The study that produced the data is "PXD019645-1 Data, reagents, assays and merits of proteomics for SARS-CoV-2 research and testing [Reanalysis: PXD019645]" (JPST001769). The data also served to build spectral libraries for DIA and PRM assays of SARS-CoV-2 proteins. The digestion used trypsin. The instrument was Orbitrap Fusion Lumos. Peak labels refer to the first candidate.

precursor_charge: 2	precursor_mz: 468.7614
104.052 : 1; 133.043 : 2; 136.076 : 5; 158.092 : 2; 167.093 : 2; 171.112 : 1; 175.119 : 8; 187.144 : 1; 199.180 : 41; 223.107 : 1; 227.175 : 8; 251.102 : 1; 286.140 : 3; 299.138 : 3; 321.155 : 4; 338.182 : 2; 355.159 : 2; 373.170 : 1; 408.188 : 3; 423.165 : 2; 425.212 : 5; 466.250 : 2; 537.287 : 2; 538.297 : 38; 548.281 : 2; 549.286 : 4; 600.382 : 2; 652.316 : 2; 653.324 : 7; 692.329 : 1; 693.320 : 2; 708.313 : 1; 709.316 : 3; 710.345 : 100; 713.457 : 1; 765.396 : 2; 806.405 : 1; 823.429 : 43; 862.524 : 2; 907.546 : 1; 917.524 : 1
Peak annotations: immonium Y = 136.076, y1-NH3+ = 158.092, internal-LG = 171.112, y1+ = 175.119, a2+ = 199.180, internal-SY-CO = 223.107, b2+ = 227.175, internal-SY = 251.102, internal-LGD = 286.140, y2-NH3+ = 321.155, y2+ = 338.182, internal-GDLS = 373.170, y3-NH3+ = 408.188, y3+ = 425.212, y4+ = 538.297, y5+ = 653.324, y6-H2O+ = 692.329, y6-NH3+ = 693.320, y6+ = 710.345, y7-NH3+ = 806.405, y7+ = 823.429
Candidate sequences:
- ILGDLSYR [very strong, 99%]
Chemical formula: C42H69N11O13; Theoretical neutral mass: 935.5076 Da; Error: +0.7 ppm; Bond coverage: 7 of 7